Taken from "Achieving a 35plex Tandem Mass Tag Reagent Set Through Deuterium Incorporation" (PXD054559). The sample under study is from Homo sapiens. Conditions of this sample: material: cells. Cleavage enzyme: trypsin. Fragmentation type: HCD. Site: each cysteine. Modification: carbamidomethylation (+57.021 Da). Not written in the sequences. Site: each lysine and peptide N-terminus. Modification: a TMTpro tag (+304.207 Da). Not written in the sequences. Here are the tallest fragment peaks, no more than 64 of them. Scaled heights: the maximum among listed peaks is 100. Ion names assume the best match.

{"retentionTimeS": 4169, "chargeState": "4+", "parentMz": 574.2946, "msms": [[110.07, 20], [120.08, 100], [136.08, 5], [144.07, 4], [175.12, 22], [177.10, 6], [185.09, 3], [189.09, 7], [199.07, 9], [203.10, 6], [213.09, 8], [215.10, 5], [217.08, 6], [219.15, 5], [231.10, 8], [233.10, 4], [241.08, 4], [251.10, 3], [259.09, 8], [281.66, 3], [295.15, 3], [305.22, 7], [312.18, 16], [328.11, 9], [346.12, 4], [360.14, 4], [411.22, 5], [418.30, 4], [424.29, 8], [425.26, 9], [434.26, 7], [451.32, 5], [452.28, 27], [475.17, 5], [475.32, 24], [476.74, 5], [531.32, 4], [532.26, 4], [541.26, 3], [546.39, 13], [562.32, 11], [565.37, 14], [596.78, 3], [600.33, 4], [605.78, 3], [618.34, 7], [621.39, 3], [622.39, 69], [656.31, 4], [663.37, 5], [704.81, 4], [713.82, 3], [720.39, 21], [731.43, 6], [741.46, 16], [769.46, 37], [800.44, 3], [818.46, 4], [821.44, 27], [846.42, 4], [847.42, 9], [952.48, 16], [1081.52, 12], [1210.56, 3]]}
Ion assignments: 175.12 [y1] | 312.18 [y2] | 425.26 [y3] | 562.32 [y4] | 281.66 [y4++] | 663.37 [y5] | 720.39 [y6] | 821.44 [y7] | 411.22 [y7++] | 952.48 [y8] | 476.74 [y8++] | 1081.52 [y9] | 541.26 [y9++] | 1210.56 [y10] | 605.78 [y10++] | 656.31 [y11++] | 713.82 [y12++] | 452.28 [b1] | 565.37 [b2] | 622.39 [b3] | 769.46 [b4] | 295.15 [y2-NH3] | 532.26 [y9-H2O++] | 596.78 [y10-H2O++] | 704.81 [y12-H2O++] | 424.29 [a1] | 741.46 [a4] | 189.09 [internal-DT-CO] | 199.07 [internal-DT-H2O] | 203.10 [internal-TE-CO] | 213.09 [internal-TE-H2O] | 215.10 [internal-VD] | 217.08 [internal-DT] | 231.10 [internal-TE] | 233.10 [internal-MT] | 241.08 [internal-EE-H2O] | 259.09 [internal-EE] | 328.11 [internal-DTE-H2O] | 346.12 [internal-DTE] | 360.14 [internal-TEE] | 475.17 [internal-DTEE] | 110.07 [Imm-H] | 120.08 [Imm-F] | 305.22 [tag ion]
What it could be: {"FLGFVDTEEMTGTHLHR": "high"}
Backbone bonds with an ion: 16 of 16
Taxon: Homo sapiens
Observed mass: 2293.149 Da
Stretches of unproven order: none